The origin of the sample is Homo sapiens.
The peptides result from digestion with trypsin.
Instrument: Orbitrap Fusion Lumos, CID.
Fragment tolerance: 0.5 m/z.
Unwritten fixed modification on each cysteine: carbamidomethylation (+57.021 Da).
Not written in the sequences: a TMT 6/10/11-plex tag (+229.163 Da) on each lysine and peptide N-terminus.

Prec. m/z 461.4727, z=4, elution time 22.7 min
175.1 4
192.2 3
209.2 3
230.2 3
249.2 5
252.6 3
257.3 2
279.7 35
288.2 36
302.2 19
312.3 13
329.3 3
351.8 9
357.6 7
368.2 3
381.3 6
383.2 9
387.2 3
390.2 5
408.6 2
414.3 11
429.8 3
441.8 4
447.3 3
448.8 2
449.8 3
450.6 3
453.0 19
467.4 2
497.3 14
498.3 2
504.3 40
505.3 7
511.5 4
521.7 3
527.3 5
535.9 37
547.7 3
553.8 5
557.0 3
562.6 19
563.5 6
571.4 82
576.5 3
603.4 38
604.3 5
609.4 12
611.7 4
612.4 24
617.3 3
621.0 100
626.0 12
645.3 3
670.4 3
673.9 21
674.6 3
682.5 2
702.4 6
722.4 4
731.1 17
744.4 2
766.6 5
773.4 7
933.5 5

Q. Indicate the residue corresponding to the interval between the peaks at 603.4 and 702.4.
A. gap=99.0; residue=valine (V); residue mass=99.1

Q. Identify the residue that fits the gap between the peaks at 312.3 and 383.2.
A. A difference of 70.9 is observed; it matches alanine (A), residue mass 71.0.

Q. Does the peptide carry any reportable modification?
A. No, nothing to report.

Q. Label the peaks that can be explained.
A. y2 +HR at 312.3, y3 +A at 383.2, y4 +N at 497.3, y7 +CFE at 933.5, y7^2+ at 467.4, y9^2+ +AH at 571.4, y10^2+ +V at 621.0, y10^3+ at 414.3, y11^2+ +V at 670.4, b1 +C at 390.2, b2 +N at 504.3, b3 +V at 603.4, b3^2+ at 302.2, b4 +V at 702.4, b8^2+ at 609.4, b9^2+ +E at 673.9, b10^2+ +N at 731.1, b11^2+ +A at 766.6, b4^2+ or y8-H2O^3+ at 351.8, y8^2+ or b7^2+ at 535.9, y9-H2O^2+ or y9-NH3^2+ at 562.6, y4 iso1 at 498.3, b2 iso1 at 505.3, b3 iso1 at 604.3

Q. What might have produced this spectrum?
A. CNVVAHCFENAHR
Reliability: very high, 99%

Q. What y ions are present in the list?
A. y2, y3, y4, y7, y9, y10 and y11.

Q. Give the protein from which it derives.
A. DNA topoisomerase 3-beta-1 (TOP3B, O95985), residues 751 to 763.